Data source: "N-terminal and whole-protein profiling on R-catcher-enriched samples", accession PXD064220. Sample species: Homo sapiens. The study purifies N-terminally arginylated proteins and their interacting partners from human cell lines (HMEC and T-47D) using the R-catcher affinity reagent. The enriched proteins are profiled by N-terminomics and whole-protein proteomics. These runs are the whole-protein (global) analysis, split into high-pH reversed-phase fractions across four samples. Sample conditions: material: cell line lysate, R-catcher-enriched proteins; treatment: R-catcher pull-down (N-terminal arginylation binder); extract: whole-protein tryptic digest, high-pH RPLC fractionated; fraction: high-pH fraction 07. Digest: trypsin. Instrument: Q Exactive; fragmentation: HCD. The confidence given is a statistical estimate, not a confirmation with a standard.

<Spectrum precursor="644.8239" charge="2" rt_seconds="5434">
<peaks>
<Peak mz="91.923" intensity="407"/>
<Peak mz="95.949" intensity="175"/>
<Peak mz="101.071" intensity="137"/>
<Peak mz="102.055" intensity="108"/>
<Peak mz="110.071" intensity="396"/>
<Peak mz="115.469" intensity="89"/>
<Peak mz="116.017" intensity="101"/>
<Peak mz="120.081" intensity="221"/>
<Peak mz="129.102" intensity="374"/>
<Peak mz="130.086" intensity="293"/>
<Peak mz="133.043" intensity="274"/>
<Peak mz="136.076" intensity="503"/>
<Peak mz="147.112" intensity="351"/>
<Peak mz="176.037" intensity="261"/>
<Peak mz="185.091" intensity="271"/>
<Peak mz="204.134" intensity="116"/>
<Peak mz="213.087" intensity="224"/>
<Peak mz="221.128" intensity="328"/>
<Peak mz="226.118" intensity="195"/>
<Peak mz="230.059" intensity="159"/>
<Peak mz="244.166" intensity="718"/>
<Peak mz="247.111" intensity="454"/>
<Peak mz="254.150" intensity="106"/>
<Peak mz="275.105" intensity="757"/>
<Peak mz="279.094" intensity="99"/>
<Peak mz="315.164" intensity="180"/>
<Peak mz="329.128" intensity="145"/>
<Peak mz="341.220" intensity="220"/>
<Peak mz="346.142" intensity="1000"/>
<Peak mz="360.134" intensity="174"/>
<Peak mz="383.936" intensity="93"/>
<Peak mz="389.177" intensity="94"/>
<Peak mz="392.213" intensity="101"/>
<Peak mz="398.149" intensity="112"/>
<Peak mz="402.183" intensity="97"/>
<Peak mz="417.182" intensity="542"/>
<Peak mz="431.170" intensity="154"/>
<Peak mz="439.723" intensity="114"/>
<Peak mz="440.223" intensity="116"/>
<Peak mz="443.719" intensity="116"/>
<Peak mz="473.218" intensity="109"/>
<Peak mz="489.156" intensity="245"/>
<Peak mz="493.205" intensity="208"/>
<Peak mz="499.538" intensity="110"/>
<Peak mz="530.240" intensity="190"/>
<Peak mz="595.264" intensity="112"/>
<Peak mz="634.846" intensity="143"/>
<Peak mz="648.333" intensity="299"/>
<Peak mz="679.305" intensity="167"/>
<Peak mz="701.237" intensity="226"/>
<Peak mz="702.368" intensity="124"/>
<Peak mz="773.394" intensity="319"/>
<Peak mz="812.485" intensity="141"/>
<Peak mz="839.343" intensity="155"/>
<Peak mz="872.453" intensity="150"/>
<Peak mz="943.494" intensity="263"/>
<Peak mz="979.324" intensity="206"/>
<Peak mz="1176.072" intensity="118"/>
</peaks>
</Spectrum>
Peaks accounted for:
- 147.112: y1
- 244.166: y2
- 702.368: y6
- 773.394: y7
- 872.453: y8
- 943.494: y9
- 176.037: b1
- 275.105: b2
- 346.142: b3
- 417.182: b4
- 129.102: y1-H2O
- 130.086: y1-NH3
- 247.111: a2
- 341.220: internal VAAV
- 360.134: internal C(+57.02)AQ
- 431.170: internal AC(+57.02)AQ
- 101.071: Q immonium
- 133.043: C(cam) immonium
Leading candidate: (+27.99)-M(+15.99)VAAVAC(+57.02)AQVPK [90%]
Chemical formula: C54H93N15O17S2 | Mass error: +1.3 ppm | Intensity explained: 48% | Cleavages seen: 8 of 11 | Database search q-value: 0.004 | Order taken from the database: C7-V10